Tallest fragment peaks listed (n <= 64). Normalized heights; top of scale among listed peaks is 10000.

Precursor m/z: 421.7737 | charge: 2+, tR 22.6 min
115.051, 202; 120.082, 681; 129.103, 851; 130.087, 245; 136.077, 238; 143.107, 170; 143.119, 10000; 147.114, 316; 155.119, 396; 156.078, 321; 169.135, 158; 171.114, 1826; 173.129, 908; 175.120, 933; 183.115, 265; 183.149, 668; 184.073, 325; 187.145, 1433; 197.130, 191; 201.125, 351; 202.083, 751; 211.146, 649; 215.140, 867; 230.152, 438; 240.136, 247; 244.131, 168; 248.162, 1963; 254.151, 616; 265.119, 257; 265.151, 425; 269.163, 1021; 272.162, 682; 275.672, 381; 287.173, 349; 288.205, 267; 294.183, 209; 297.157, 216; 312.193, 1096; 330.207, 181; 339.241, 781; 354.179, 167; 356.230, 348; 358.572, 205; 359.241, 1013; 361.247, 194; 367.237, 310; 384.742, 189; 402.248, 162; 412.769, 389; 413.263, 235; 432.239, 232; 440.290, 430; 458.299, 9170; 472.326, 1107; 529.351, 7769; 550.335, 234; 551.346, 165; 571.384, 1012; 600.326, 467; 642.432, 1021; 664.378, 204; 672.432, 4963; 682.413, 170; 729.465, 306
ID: GITLPITK
Estimated confidence: 0.50
Other candidates: GITIPITK (0.50)
The sequence fits with Ile and with Leu.
Assignments for the leading candidate:
129.103	y(1)-H2O
130.087	y(1)-NH3
143.119	a(2)
147.114	y(1)
171.114	b(2)
183.149	int(LP-CO)
187.145	int(IT-CO)
197.130	int(IT-H2O)
211.146	int(LP)
215.140	int(IT)
230.152	y(2)-H2O
248.162	y(2)
254.151	b(3)-H2O
272.162	b(3)
294.183	int(TLP-H2O)
312.193	int(TLP)
361.247	y(3)
367.237	b(4)-H2O
412.769	p-H2O++
413.263	p-NH3++
440.290	y(4)-H2O
458.299	y(4)
571.384	y(5)
672.432	y(6)

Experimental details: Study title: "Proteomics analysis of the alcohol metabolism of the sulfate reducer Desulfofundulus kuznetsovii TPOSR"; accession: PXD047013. Species: Desulfofundulus sp. TPOSR. Sample conditions: strain: TPOSR (DSM 110707); genome: GCF_011393055.1; material: cells; treatment: methanol (20 mM) as electron donor; time: mid-exponential phase. The proteins underwent trypsin digestion. The peptide ions were fragmented by HCD; the mass spectrometer was Orbitrap Exploris 480.